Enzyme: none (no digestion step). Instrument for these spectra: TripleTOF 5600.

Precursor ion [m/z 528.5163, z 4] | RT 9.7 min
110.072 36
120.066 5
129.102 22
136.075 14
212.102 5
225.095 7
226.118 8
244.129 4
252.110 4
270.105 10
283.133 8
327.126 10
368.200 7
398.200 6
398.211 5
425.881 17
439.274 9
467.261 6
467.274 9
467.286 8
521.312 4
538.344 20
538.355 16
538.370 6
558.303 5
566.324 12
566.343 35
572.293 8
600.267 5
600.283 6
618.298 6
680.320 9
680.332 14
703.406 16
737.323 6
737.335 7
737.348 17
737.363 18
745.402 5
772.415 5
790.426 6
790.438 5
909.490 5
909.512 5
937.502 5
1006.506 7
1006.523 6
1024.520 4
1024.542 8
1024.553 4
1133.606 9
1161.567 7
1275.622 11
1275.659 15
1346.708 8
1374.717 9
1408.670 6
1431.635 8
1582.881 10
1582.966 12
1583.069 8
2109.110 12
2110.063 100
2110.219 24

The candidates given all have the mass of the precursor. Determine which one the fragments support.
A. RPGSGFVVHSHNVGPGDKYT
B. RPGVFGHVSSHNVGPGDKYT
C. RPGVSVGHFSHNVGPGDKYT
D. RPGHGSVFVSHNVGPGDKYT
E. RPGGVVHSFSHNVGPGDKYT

Choice E (RPGGVVHSFSHNVGPGDKYT).

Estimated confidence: firm
Assigned peaks:
120.066	y1
283.133	y2
680.320	y6
737.348	y7
1408.670	y13
368.200	b4
467.274	b5
566.343	b6
703.406	b7
790.426	b8
937.502	b9
1024.542	b10
1161.567	b11
1275.622	b12
425.881	b12^3
1374.717	b13
772.415	b8-H2O
1006.523	b10-H2O
572.293	b11-H2O^2
439.274	a5
538.344	a6
909.512	a9
1133.606	a11
1346.708	a13
212.102	internal-PGG
270.105	internal-PGD
327.126	internal-GPGD
398.200	internal-PGDK
110.072	imm H
136.075	imm Y